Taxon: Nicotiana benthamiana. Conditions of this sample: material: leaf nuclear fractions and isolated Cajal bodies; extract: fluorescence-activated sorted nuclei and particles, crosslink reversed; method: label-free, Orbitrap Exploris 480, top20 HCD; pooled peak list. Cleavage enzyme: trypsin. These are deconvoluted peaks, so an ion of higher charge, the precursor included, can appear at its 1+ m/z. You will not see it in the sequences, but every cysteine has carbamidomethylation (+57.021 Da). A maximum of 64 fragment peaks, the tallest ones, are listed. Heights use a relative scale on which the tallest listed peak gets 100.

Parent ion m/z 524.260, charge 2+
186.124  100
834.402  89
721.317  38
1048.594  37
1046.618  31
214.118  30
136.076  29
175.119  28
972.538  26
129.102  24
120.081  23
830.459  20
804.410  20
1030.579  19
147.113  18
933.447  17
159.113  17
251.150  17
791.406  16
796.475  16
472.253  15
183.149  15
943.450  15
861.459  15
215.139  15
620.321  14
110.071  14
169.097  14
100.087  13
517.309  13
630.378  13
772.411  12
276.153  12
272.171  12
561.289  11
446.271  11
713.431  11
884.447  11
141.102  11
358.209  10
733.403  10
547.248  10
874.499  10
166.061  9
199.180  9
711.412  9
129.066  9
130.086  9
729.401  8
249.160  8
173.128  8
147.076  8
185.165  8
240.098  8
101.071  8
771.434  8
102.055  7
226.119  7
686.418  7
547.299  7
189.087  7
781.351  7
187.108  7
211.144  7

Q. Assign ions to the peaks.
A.
a2+	186.124
y7+	834.402
y6+	721.317
b2+	214.118
y1-H2O+	129.102
y1+	147.113
y2+	276.153
y5+	561.289
y1-NH3+	130.086
imm E	102.055

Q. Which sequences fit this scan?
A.
* NVLCDAVEK 0.99

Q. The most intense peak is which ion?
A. Assignment for m/z 186.124: a2+, i.e. the first 2 residues (NV), charge 1+, minus CO.

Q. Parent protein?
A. Universal stress protein A-like protein (LOC104244169, A0A1U7Y7A6, Nicotiana sylvestris), residues 110 to 118; the same sequence is also encoded elsewhere (other genes: 2).

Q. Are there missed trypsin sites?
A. Zero.

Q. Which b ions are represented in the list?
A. b2.